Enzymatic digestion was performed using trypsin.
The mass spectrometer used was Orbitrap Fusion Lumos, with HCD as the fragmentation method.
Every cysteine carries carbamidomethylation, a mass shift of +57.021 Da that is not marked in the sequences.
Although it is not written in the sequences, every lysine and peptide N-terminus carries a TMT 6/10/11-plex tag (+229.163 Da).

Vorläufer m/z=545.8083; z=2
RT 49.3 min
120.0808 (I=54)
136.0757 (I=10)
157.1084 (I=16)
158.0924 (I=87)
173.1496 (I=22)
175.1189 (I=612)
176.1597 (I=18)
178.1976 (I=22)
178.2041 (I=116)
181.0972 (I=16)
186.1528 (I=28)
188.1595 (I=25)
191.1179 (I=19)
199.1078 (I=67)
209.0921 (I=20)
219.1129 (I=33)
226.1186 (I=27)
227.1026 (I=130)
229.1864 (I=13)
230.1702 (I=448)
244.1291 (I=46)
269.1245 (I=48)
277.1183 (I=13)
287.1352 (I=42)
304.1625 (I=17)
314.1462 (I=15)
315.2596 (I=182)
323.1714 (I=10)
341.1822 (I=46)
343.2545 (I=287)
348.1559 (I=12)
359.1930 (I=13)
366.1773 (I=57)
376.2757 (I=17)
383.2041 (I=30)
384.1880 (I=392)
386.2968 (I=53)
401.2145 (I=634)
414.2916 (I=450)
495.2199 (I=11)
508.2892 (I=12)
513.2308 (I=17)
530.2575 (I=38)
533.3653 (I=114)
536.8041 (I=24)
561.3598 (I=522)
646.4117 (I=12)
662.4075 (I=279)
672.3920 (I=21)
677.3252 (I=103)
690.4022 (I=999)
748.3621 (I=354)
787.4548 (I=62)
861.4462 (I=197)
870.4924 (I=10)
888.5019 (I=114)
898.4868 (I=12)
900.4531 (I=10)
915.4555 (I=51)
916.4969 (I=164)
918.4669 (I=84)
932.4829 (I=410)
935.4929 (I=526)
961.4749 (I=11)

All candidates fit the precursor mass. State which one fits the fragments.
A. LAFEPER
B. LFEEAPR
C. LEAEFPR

A
Per candidate, the matched b and y ions number 12 for A, 4 for B and 4 for C.

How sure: 99%
Fragment assignments:
immonium F	120.0808
y1-18	157.1084
y1-17	158.0924
y1	175.1189
int AF-28	191.1179
int EP-28	199.1078
int EP-18	209.0921
int AF	219.1129
int EP	227.1026
tag ion	230.1702
int FE	277.1183
y2-17	287.1352
y2	304.1625
a1	315.2596
b1	343.2545
int AFE	348.1559
y3-18	383.2041
y3-17	384.1880
a2	386.2968
y3	401.2145
b2	414.2916
y4-17	513.2308
y4	530.2575
a3	533.3653
p-18^2	536.8041
b3	561.3598
a4	662.4075
b4-18	672.3920
y5	677.3252
b4	690.4022
y6	748.3621
b5	787.4548
a6	888.5019
b6-18	898.4868
b6	916.4969